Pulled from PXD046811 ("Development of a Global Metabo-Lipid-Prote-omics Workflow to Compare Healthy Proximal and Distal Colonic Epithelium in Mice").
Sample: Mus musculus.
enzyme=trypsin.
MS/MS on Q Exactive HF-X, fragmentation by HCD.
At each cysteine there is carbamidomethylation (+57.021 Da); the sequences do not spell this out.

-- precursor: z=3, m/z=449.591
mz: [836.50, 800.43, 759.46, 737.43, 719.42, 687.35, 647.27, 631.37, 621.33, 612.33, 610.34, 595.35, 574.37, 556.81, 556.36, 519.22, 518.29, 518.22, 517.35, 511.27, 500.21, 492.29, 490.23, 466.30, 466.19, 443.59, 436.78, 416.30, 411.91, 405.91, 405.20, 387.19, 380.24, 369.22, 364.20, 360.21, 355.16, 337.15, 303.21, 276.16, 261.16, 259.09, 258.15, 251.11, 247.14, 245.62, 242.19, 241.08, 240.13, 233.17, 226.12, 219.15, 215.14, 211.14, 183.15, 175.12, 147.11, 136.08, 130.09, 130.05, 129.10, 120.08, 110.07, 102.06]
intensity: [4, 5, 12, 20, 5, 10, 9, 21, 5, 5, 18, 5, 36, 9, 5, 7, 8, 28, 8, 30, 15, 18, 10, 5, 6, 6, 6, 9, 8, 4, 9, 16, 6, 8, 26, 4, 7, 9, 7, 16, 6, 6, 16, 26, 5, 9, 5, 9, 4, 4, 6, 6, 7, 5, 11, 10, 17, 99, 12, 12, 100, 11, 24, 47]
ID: [+42.0106]-AHIFVYGTLKR
Assignment confidence: 0.99
Other contenders: none found
Formula: C64H99N17O15; Calculated monoisotopic mass: 1345.7507 Da; Intensity explained: 46%; Backbone bonds with an ion: 10 of 10; Observed mass: 1345.751 Da
Peak assignments: 110.07 -> imm(H), 120.08 -> imm(F), 136.08 -> imm(Y), 175.12 -> y1, 215.14 -> int TL, 219.15 -> int FV-CO, 233.17 -> int IF-CO, 242.19 -> int LK, 247.14 -> int FV, 251.11 -> b2, 261.16 -> int IF, 303.21 -> y2, 360.21 -> y6-H2O 2+, 364.20 -> b3, 369.22 -> y6 2+, 411.91 -> y10 3+, 416.30 -> y3, 443.59 -> precursor-H2O 3+, 492.29 -> y8 2+, 511.27 -> b4, 517.35 -> y4, 556.36 -> y5-H2O, 574.37 -> y5, 610.34 -> b5, 719.42 -> y6-H2O, 737.43 -> y6, 836.50 -> y7
Likely also present: EDKYEEEIKLLEEK, 4+, precursor 449.48. Ions: 147.11 -> y1, 276.16 -> y2, 405.20 -> y3, 518.29 -> y4, 631.37 -> y5, 759.46 -> y6